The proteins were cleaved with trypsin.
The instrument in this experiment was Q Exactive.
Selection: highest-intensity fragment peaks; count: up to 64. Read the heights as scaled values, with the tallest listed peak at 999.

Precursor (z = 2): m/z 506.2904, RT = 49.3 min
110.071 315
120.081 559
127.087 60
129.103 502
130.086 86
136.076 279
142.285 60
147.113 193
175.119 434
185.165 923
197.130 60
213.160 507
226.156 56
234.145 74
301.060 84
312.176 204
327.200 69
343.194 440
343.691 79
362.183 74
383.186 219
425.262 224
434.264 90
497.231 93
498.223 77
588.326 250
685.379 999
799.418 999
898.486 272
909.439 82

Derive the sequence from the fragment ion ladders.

Precursor m/z 506.2904 at 2+ works out to 1010.566 Da neutral mass.

Stepping through the y ions from the C-terminus, beginning from water plus a proton (19.018):
y1 175.119: +156.101 = R
y2 312.176: +137.057 = H
y3 425.262: +113.086 = L/I
y4 588.326: +163.064 = Y
y5 685.379: +97.053 = P
y6 799.418: +114.039 = N
y7 898.486: +99.068 = V
Subtracting the last y ion from MH+: 113.09 = L/I

The b ladder begins at 1.007 (a proton) and is read from the N-terminus:
b2 213.160: +212.153 = a mass that would fit L/I + V
b3 327.200: +114.040 = N

It matches IVNPYIHR, which is 1010.566 Da by calculation. The mass differences alone cannot distinguish L from I.

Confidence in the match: confident, 99%
Peak assignments: immonium H (110.07), immonium Y (136.08), y1 (175.12), a2 (185.17), b2 (213.16), y2 (312.18), b3 (327.20), y5^2 (343.19), y3 (425.26), y4 (588.33), y5 (685.38), y6 (799.42), y7 (898.49)